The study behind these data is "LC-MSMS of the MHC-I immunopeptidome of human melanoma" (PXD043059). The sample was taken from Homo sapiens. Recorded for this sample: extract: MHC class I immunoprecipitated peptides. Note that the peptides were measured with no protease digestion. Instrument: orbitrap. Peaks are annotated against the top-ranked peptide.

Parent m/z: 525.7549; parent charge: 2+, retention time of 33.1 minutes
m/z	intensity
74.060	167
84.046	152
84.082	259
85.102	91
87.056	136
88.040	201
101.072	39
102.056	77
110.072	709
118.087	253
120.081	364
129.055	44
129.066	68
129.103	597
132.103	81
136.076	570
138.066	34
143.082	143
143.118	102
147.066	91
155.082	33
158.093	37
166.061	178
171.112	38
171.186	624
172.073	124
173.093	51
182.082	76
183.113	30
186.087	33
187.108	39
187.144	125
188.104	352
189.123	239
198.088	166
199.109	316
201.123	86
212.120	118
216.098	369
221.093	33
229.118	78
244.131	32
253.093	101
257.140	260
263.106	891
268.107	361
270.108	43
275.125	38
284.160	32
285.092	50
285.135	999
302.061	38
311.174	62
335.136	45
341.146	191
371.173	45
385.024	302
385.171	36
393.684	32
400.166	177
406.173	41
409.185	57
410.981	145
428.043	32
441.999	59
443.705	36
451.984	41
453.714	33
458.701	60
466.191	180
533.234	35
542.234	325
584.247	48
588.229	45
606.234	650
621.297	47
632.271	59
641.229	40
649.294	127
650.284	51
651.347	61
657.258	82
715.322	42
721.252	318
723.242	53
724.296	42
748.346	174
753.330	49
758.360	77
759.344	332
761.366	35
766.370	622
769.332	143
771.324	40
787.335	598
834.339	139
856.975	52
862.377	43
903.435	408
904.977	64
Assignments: 118.087 y1 +V | 189.123 y2 +A | 651.347 y6 | 766.370 y7 +D | 903.435 y8 +H | 285.135 b2 +FH | 400.166 b3 +D | 748.346 b6 +KYG | 862.377 b7 +N | 171.112 y2-H2O | 443.705 y8-NH3(2+) | 458.701 b8-NH3(2+) | 257.140 a2 | 335.136 int. YGN | 406.173 int. YGNA | 84.082 imm K-NH3 | 87.056 imm N | 88.040 imm D | 110.072 imm H | 120.081 imm F | 136.076 imm Y
Proposed peptide: FHDKYGNAV [99%]
Modifications: none; Chemical formula: C48H67N13O14; Calculated monoisotopic mass: 1049.4930 Da; Precursor error: +2.1 ppm; Backbone bonds with an ion: 6 of 8; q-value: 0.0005; Neutral mass: 1049.495 Da